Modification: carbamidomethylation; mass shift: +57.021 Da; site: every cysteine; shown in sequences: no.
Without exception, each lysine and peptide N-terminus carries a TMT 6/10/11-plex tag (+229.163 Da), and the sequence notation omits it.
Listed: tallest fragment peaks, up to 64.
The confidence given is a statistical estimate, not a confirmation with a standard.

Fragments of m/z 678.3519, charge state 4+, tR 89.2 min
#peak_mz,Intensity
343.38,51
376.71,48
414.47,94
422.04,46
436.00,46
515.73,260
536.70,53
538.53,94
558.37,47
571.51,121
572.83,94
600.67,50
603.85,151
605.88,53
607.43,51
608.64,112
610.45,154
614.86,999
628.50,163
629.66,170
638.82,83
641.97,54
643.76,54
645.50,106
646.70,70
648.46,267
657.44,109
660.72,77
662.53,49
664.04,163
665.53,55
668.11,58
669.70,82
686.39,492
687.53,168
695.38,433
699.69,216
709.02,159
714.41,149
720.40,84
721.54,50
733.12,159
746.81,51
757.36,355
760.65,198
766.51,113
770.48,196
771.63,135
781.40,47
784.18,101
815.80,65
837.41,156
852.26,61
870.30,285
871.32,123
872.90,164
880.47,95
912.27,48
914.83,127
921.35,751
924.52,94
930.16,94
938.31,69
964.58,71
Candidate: ILDDPSPACPHEEHLAALTAAPR
How sure: 99%
Elemental formula: C115[13C]4H189N32[15N]O37S
Monoisotopic mass: 2709.3747 Da
Error: +1.4 ppm
Intensity explained: 37%
Bond coverage: 11 of 22
Source protein: Palmitoyl thioesterase CPT1C (CPT1C, Q8TCG5)
Species: Homo sapiens
What each peak is:
921.35	y17++
686.39	b4
695.38	b17+++
757.36	y14++
770.48	y8
687.53	b4 isotope
872.90	y16++
628.50	y6
610.45	y6-H2O or b14+++
714.41	y20+++
914.83	b14++
571.51	b3
414.47	y4
964.58	y18++
781.40	b12++

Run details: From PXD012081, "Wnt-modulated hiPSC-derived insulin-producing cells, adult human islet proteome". The biological source of the sample is Homo sapiens. The protease used was trypsin. The measurements used Orbitrap Fusion as the mass spectrometer and CID for fragmentation. Fragment masses are of low resolution, good to about 0.5 m/z.